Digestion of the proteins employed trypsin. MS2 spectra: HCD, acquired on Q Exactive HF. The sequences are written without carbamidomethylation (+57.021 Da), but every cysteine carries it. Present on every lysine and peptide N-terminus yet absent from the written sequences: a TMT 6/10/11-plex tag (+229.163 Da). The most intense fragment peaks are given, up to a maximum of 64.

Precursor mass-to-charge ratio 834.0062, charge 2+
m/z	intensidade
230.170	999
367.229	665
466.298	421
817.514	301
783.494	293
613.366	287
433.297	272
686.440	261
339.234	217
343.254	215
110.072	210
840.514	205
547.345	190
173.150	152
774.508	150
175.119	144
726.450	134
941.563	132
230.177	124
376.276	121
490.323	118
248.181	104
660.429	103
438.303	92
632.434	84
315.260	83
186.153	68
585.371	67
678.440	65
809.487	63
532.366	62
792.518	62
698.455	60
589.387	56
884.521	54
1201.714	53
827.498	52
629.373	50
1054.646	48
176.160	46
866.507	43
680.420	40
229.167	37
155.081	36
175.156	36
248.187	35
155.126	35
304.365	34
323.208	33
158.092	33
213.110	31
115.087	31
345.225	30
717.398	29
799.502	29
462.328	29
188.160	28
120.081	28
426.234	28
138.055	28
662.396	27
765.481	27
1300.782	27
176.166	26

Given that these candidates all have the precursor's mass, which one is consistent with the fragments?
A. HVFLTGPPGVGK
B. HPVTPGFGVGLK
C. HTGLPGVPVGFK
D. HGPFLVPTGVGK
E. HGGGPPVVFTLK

(A)
How many b and y ions match? 17 for A, 3 for B, 3 for C, 6 for D and 3 for E.

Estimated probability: 99%
Peak annotations: 110.072 Imm-H | 120.081 Imm-F | 155.081 internal GP | 230.170 tag ion | 339.234 a1 | 367.229 b1 | 376.276 y1 | 433.297 y2 | 438.303 a2 | 466.298 b2 | 532.366 y3 | 585.371 a3 | 589.387 y4 | 613.366 b3 | 686.440 y5 | 698.455 a4 | 726.450 b4 | 783.494 y6 | 799.502 a5 | 809.487 b5-H2O | 827.498 b5 | 840.514 y7 | 866.507 b6-H2O | 884.521 b6 | 941.563 y8 | 1054.646 y9 | 1201.714 y10 | 1300.782 y11